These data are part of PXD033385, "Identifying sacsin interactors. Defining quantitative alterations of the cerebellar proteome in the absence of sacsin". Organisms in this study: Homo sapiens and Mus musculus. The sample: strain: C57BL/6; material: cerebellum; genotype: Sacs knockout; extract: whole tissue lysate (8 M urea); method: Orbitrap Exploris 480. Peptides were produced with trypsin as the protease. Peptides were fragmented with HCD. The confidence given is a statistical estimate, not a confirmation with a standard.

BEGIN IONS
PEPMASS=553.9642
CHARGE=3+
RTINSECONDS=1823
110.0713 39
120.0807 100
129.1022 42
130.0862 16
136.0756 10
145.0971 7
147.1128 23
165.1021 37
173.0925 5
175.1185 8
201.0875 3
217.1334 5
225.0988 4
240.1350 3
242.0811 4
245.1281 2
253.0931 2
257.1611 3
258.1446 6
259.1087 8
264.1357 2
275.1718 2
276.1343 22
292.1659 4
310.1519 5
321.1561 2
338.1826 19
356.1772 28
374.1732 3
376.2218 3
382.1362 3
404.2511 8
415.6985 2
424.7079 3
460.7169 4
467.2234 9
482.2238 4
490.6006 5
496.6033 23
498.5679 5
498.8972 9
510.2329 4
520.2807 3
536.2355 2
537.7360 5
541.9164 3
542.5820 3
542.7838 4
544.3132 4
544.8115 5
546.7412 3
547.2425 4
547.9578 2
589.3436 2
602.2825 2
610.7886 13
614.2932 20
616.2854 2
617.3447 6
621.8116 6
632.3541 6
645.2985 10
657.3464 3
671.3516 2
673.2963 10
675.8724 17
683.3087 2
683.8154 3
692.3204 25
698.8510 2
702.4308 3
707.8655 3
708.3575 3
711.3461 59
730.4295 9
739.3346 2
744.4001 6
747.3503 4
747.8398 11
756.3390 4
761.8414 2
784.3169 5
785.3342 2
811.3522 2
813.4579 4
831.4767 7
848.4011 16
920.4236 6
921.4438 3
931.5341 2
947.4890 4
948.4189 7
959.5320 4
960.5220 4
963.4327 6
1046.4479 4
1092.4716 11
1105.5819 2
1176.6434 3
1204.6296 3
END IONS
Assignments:
imm H	110.0713
imm F	120.0807
y(1)-H2O+	129.1022
y(1)-NH3+	130.0862
a(2)+	145.0971
y(1)+	147.1128
b(2)+	173.0925
internal-TGV-H2O	240.1350
internal-TGV	258.1446
b(3)+	310.1519
y(4)+	404.2511
y(14)+++	496.6033
y(15)+++	520.2807
prec-H2O+++	547.9578
y(12)++	632.3541
y(13)++	675.8724
b(14)-H2O++	698.8510
b(14)++	707.8655
y(14)++	744.4001
Assignment: TAHSSLALFRGDTGVK
ID confidence: strong, 90%
Other candidates: n/a
Molecular formula: C72H118N22O23; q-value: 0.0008; Neutral mass: 1658.871 Da
Probable second peptide in the scan: RLEAFLTQK, charge 2, m/z 553.32; its peaks: y(2)+ 275.1718, y(3)+ 376.2218, b(5)+ 617.3447, b(6)+ 730.4295, b(7)+ 831.4767, b(8)+ 959.5320